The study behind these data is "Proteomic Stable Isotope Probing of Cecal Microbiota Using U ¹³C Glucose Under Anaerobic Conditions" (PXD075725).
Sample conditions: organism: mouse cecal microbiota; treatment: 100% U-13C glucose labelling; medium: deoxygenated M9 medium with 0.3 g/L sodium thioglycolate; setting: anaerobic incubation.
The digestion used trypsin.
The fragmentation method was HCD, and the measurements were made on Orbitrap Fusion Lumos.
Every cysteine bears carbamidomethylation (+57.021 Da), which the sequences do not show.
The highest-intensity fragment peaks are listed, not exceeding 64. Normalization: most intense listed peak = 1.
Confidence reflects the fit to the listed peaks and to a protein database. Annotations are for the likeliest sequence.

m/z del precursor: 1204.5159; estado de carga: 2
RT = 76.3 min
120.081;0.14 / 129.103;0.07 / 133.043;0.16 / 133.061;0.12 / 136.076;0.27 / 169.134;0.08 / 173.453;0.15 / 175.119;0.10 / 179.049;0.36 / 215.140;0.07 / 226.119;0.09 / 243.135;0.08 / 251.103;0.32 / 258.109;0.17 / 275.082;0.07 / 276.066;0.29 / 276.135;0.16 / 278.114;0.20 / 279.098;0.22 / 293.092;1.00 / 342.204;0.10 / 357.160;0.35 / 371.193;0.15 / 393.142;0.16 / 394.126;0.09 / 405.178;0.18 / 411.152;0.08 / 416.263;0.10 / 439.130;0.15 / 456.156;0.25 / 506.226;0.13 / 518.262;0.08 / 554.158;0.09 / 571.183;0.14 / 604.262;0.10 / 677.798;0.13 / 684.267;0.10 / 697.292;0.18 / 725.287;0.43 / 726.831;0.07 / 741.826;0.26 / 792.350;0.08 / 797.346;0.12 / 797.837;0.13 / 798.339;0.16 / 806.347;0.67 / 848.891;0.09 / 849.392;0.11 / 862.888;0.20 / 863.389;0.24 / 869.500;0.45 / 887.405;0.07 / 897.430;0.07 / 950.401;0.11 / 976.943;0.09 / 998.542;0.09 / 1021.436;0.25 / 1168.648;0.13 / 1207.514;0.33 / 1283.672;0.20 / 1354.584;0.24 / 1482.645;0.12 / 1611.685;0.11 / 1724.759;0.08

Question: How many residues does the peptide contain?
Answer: The peptide has 19 residues.

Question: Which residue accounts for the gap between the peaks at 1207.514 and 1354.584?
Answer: The peaks are 147.070 apart, matching phenylalanine (F) with residue mass 147.068.

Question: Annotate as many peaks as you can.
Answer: y1 179.049, y2 293.092, y3 456.156, y4 571.183, y5 684.267, y6 797.346, b3 357.160, b6 725.287, b8 950.401, b9 1021.436, b10 1207.514, b10^2+ 604.262, b11 1354.584, b11^2+ 677.798, b12 1482.645, b12^2+ 741.826, b13 1611.685, b13^2+ 806.347, b14 1724.759, b14^2+ 862.888, b16^2+ 976.943, y2-H2O 275.082, y2-NH3 276.066, y3-NH3 439.130, y4-NH3 554.158, b13-NH3^2+ 797.837, a1 133.043, a6 697.292, int PQ 226.119, int EL 243.135, int DY-CO 251.103, int QE 258.109, int FQ 276.135, int YN 278.114, int DY 279.098, int LID 342.204, int QEL 371.193, int DYN 393.142, int FQE 405.178, int IDYN 506.226, int FQEL 518.262, F immonium 120.081, Y immonium 136.076, b13-NH3^2+ isotope 798.339, b14^2+ isotope 863.389

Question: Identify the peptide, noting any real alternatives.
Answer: CPVCAHPQAWFQELIDYNC
Certainty: very strong
Probably mixed in: ITNEYFENLNGLEPGWILQR (2+, m/z 1203.61): y1 175.119, b2 215.140, y3 416.263, y7 869.500, y8 998.542, y10 1168.648